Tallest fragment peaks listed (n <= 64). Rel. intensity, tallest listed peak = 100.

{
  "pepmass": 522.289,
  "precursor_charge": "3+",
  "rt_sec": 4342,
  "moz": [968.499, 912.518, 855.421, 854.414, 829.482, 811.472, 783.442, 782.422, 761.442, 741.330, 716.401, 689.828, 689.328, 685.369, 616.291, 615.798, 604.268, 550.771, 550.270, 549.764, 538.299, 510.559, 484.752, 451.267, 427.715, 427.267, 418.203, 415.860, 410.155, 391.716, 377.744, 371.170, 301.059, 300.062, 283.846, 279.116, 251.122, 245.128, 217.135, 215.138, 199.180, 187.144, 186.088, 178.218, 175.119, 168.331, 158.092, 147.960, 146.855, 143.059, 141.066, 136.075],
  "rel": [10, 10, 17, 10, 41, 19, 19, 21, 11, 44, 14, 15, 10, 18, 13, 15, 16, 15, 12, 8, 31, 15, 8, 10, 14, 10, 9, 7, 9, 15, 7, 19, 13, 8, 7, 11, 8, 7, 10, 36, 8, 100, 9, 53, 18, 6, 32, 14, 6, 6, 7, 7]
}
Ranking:
1. LAK[GG]LQDPFSLYR [99%]
Mods: a diglycine remnant of ubiquitin on K3 | Monoisotopic mass: 1563.8409 Da | Explained intensity: 21% | Bonds covered: 6 of 11 | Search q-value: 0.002 | Source protein: Succinate dehydrogenase [ubiquinone] iron-sulfur subunit, mitochondrial (SDHB, P21912) | Protein positions: 231-242 | Organism: Homo sapiens | Precursor neutral mass: 1563.845 Da | Stretches of unproven order: L1-K3, L4-D6, L10-Y11
Peak identities: 136.075 [Y immonium] | 158.092 [y1-NH3] | 175.119 [y1] | 391.716 [y6++] | 427.267 [b3] | 451.267 [y3] | 538.299 [y4] | 685.369 [y5] | 782.422 [y6] | 783.442 [b6]
Likely also present: NAFMMLIHADQDR (3+), giving 186.088 [b2] | 418.203 [y3] | 604.268 [y5] | 741.330 [y6] | 854.414 [y7]

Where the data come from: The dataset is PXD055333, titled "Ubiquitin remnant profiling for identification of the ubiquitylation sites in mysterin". This one is from Homo sapiens. The peptides result from digestion with trypsin. For these measurements the instrument was Orbitrap Fusion Lumos and fragmentation was done by HCD.